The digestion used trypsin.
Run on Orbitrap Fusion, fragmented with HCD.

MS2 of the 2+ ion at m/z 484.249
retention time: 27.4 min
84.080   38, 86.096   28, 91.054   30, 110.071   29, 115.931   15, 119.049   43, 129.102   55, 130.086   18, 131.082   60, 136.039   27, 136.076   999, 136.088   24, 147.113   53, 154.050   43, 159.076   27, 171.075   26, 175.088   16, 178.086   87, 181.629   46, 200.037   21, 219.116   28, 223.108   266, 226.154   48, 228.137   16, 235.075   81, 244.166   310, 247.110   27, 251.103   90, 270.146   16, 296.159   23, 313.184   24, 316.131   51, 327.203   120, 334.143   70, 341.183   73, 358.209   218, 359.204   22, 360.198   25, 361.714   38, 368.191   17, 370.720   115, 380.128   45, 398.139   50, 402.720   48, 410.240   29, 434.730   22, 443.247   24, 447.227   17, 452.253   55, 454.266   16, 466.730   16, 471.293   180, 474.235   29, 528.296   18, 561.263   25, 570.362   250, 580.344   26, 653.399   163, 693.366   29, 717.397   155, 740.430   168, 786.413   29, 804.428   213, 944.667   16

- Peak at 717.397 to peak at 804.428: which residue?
  The spacing of 87.031 matches serine (S), whose residue mass is 87.032.

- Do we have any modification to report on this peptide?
  Yes, the peptide is modified: oxidation on M3.

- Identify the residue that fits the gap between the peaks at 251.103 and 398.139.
  Observed 147.036, residue mass 147.035, matched to methionine (M) with oxidation.

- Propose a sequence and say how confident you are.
  #1 YSM(+15.99)VINPK, 99%

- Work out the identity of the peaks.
  y1 = 147.113, y2 = 244.166, y3 = 358.209, y4 = 471.293, y5 = 570.362, y6 = 717.397, y6 2+ = 359.204, y7 = 804.428, y7 2+ = 402.720, b2 = 251.103, b3 = 398.139, y1-H2O = 129.102, y1-NH3 = 130.086, y2-H2O = 226.154, y3-NH3 = 341.183, y4-NH3 = 454.266, y6-CH4SO = 653.399, y6-CH4SO 2+ = 327.203, y7-CH4SO = 740.430, y7-H2O = 786.413, y7-CH4SO 2+ = 370.720, b3-H2O = 380.128, a2 = 223.108, prec-CH4SO 2+ = 452.253, int M(+15.99)V-CO = 219.116, int SM(+15.99) = 235.075, int M(+15.99)V = 247.110, int SM(+15.99)V-H2O = 316.131, int SM(+15.99)V = 334.143, int M(+15.99)VI = 360.198, int SM(+15.99)VI = 447.227, int M(+15.99)VIN = 474.235, imm K-NH3 = 84.080, imm L/I = 86.096, imm Y = 136.076

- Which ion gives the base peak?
  Assignment for m/z 136.076: imm Y, i.e. the immonium ion of tyrosine.

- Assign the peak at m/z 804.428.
  The peak at m/z 804.428 is assigned to y7, which represents the last 7 residues (SMVINPK), charge 1+.

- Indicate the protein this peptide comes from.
  Mitochondrial pyruvate carrier 4 (MPC4, O49636), residues 63 to 70.